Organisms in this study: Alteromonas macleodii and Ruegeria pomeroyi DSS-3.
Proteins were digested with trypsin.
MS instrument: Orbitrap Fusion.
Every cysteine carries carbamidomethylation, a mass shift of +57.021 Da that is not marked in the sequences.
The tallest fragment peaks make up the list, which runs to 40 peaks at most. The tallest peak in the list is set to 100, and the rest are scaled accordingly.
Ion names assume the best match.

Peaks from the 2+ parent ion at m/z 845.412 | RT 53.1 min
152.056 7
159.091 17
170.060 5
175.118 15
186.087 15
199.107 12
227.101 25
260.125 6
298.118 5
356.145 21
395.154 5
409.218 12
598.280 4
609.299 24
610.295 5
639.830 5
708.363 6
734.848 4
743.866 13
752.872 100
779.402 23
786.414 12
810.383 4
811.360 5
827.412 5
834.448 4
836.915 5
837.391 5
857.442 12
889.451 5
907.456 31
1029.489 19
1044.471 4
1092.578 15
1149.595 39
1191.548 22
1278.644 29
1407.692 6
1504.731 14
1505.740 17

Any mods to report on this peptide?
The answer is no.

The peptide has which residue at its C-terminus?
It is arginine (R).

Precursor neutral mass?
First m/z − 1.00728, then × 2: 1688.809 Da.

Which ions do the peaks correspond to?
175.118 y1 +R
409.218 y3 +AY
609.299 y5 +AE
708.363 y6 +V
779.402 y7 +A
907.456 y8 +Q
1092.578 y10 +GK
1149.595 y11 +G
1278.644 y12 +E
639.830 y12++
1407.692 y13 +E
1504.731 y14 +P
752.872 y14++
186.087 b2 +AN
889.451 y8-H2O
743.866 y14-H2O++
395.154 b4-NH3
199.107 internal PE-CO
227.101 internal PE
356.145 internal PEE
598.280 internal PEEGGK
1505.740 y14 isotope

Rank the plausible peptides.
ANPEEGGKQAVAEAYR
Confidence: 99%

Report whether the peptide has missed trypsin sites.
The count is 1, after K8.

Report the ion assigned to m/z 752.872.
m/z 752.872 is identified as y14++, representing the last 14 residues (PEEGGKQAVAEAYR), charge 2+.

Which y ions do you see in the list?
y1, y3, y5, y6, y7, y8, y10, y11, y12, y13 and y14.

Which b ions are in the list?
b2.